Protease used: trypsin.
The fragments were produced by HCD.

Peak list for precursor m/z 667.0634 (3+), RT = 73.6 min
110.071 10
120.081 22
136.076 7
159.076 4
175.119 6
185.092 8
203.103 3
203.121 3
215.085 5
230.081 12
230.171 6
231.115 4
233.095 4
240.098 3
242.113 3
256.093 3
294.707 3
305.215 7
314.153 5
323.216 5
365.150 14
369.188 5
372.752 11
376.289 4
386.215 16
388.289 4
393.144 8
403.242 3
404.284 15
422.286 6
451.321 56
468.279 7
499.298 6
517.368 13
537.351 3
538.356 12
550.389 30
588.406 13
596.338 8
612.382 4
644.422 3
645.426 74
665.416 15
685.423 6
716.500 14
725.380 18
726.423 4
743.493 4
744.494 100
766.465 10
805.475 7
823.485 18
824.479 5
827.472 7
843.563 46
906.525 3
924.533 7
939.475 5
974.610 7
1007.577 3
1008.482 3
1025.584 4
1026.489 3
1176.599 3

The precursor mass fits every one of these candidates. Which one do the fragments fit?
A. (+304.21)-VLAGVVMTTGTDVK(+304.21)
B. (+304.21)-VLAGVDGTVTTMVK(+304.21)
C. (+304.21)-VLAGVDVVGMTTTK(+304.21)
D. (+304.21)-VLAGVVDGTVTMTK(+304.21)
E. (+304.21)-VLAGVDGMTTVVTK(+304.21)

(A)

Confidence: 99%
Assignments: 159.076 -> internal TG; 185.092 -> internal TT-18; 203.103 -> internal TT; 203.121 -> internal VM-28; 215.085 -> internal MT-18; 231.115 -> internal VM; 233.095 -> internal MT; 305.215 -> whole tag; 376.289 -> a1; 403.242 -> y5-18^2; 404.284 -> b1; 451.321 -> y1; 517.368 -> b2; 550.389 -> y2; 588.406 -> b3; 645.426 -> b4; 665.416 -> y3; 716.500 -> a5; 744.494 -> b5; 766.465 -> y4; 805.475 -> y5-18; 823.485 -> y5; 843.563 -> b6; 906.525 -> y6-18; 924.533 -> y6; 974.610 -> b7; 1007.577 -> y7-18; 1025.584 -> y7